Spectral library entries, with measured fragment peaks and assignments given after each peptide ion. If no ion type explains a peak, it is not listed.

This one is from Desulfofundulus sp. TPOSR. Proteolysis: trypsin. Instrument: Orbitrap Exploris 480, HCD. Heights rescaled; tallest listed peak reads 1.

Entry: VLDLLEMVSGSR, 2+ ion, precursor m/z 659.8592
765.359: 1.000 = y7
1106.554: 0.841 = y10
878.443: 0.706 = y8
328.188: 0.636 = b3
185.166: 0.476 = a2
636.317: 0.461 = y6
213.160: 0.271 = b2
991.528: 0.250 = y9
505.273: 0.210 = y5
406.206: 0.209 = y4
342.204: 0.164 = int. LDL
441.273: 0.148 = b4
413.278: 0.136 = a4
229.119: 0.111 = int. LD
1219.630: 0.088 = y11
175.120: 0.076 = y1
319.174: 0.071 = y3
471.248: 0.061 = int. DLLE
201.124: 0.060 = int. LD-28
747.352: 0.052 = y7-18
227.176: 0.045 = int. LL
455.289: 0.036 = int. LDLL
554.360: 0.034 = b5
102.056: 0.031 = E immonium
1088.548: 0.026 = y10-18
356.222: 0.026 = int. LLE
683.399: 0.026 = b6
243.135: 0.024 = int. LE
389.178: 0.020 = y4-17
860.431: 0.019 = y8-18
Chance of being right: 0.99

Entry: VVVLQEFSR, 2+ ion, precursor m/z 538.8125
878.477: 1.000 = y7
779.407: 0.563 = y6
171.150: 0.549 = a2
199.145: 0.481 = b2
666.323: 0.410 = y5
298.212: 0.139 = b3
185.165: 0.090 = int. VL-28
175.120: 0.086 = y1
977.543: 0.086 = y8
649.301: 0.074 = y5-17
409.222: 0.067 = y3
120.082: 0.061 = F immonium
213.161: 0.038 = int. VL
648.314: 0.033 = y5-18
390.204: 0.028 = y6^2
392.199: 0.027 = y3-17
324.661: 0.026 = y5-18^2
101.072: 0.025 = Q immonium
Chance of being right: 0.99

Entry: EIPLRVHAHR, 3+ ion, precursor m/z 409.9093
493.296: 1.000 = y8^2
215.140: 0.317 = a2
329.200: 0.262 = y8^3
175.120: 0.137 = y1
444.769: 0.114 = y7^2
484.784: 0.094 = y8-17^2
110.072: 0.088 = H immonium
403.909: 0.038 = precursor-18^3
383.215: 0.032 = y3
619.343: 0.029 = y5
388.227: 0.028 = y6^2
102.056: 0.025 = a1
243.136: 0.024 = b2
603.372: 0.019 = int. PLRVH
312.178: 0.015 = y2
157.110: 0.015 = y1-18
436.254: 0.015 = y7-17^2
549.835: 0.014 = y9^2
192.113: 0.011 = y3^2
Chance of being right: 0.99

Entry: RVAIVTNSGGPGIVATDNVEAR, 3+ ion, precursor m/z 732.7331
875.426: 1.000 = y8
974.494: 0.987 = y9
955.537: 0.654 = b10
1109.611: 0.579 = b12
804.387: 0.505 = y7
539.369: 0.243 = b5
703.339: 0.192 = y6
1222.695: 0.171 = b13
588.313: 0.170 = y5
898.520: 0.169 = b9
440.299: 0.165 = b4
621.330: 0.145 = y12^2
727.062: 0.145 = precursor-17^3
754.462: 0.138 = b7
546.798: 0.120 = b12-17^2
1144.605: 0.109 = y11
526.801: 0.104 = b11^2
640.425: 0.102 = b6
375.201: 0.096 = y3
246.158: 0.095 = y2
155.082: 0.091 = int. GP
726.727: 0.088 = precursor-18^3
1241.654: 0.085 = y12
611.849: 0.083 = b13^2
841.493: 0.077 = b8
546.302: 0.076 = b12-18^2
1087.590: 0.074 = y10
268.168: 0.073 = int. PGI
1194.697: 0.072 = a13
175.120: 0.071 = y1
173.093: 0.070 = int. AT
857.415: 0.069 = y8-18
927.539: 0.066 = a10
212.104: 0.064 = int. GGP
145.098: 0.059 = int. AT-28
478.274: 0.056 = b10^2
120.081: 0.049 = b2-17^2
Chance of being right: 0.99

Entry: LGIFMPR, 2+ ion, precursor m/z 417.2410
550.282: 1.000 = y4
720.388: 0.813 = y6
403.214: 0.225 = y3
663.368: 0.177 = y5
175.120: 0.147 = y1
255.146: 0.137 = y2-17
272.173: 0.137 = y2
120.081: 0.115 = F immonium
171.113: 0.101 = b2
143.118: 0.075 = a2
233.165: 0.053 = int. IF-28
261.160: 0.043 = int. IF
284.197: 0.031 = b3
332.184: 0.027 = y5^2
318.184: 0.023 = int. GIF
386.188: 0.019 = y3-17
158.093: 0.015 = y1-17
112.087: 0.014 = R-17 immonium
157.110: 0.012 = y1-18
Chance of being right: 0.99